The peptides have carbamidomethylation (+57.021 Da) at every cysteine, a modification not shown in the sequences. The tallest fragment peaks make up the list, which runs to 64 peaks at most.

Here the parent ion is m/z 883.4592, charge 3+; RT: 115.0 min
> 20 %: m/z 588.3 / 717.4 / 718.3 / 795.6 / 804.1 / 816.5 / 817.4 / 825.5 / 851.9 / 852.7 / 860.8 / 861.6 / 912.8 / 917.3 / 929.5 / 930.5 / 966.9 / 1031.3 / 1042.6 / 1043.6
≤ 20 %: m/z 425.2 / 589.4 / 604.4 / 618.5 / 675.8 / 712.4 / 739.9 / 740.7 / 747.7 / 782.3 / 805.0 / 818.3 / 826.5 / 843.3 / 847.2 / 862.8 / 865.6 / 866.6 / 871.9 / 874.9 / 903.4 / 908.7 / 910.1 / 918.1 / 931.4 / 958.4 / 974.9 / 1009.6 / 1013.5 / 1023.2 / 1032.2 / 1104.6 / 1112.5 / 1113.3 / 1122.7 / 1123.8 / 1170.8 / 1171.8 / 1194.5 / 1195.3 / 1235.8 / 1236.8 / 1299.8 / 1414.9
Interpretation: LPERSELPAEINEQLIVEYYSR
Match confidence: 0.99
Monoisotopic mass: 2647.3493 Da; Matched intensity: 67%; Bond coverage: 13 of 21; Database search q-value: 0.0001; Source protein: Small ribosomal subunit protein uS4 (rpsD, A6QHQ3); Location: 179-200; Taxon: Staphylococcus aureus
Ions assigned:
425.2  y3
588.3  y4
717.4  y5
816.5  y6
929.5  y7
1042.6  y8
1170.8  y9
1299.8  y10
912.8  y15^2+
712.4  b6
825.5  b7
1122.7  b10
1235.8  b11
618.5  b11^2+
739.9  b13^2+
804.1  b14^2+
860.8  b15^2+
917.3  b16^2+
966.9  b17^2+
1031.3  b18^2+
1112.5  b19^2+
1194.5  b20^2+
1104.6  b10-18
589.4  y4 13C
718.3  y5 13C
817.4  y6 13C
826.5  b7 13C
930.5  y7 13C
1043.6  y8 13C
1123.8  b10 13C
1236.8  b11 13C

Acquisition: Source species: Staphylococcus aureus subsp. aureus str. Newman. Digested with trypsin. Fragmentation was done with CID. MS2 resolution: low (0.5 m/z tolerance).